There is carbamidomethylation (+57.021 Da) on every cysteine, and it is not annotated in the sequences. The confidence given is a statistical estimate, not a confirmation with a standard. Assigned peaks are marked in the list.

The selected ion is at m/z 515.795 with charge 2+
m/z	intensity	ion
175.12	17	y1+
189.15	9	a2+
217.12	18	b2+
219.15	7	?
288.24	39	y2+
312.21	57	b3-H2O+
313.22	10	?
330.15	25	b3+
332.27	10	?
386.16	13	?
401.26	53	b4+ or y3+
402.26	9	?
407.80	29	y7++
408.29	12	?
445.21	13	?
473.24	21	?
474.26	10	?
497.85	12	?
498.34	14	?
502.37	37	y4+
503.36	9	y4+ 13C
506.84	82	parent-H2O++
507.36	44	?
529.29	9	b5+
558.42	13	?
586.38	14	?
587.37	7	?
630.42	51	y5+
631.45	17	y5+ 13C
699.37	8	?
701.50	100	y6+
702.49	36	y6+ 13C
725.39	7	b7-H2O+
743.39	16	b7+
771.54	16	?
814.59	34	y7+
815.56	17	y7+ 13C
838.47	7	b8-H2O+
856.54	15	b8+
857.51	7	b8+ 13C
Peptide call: DTIAQTLLR, probability 99%
Chemical formula: C44H79N13O15
Monoisotopic mass: 1029.5819 Da
Explained intensity: 75%
Cleavages seen: 6 of 8
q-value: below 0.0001
Neutral mass: 1029.575 Da
Order not fixed by the main ion series: D1-T2, T6-L7

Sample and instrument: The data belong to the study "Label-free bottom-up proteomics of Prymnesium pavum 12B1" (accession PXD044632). Source species: Prymnesium parvum. The sample: strain: 12B1; material: lyophilized cell pellet; extract: tryptic peptides (urea/SDS lysate). Cleavage enzyme: trypsin. MS2 spectra: CID, acquired on Orbitrap Fusion. Fragment tolerance: 0.5 m/z.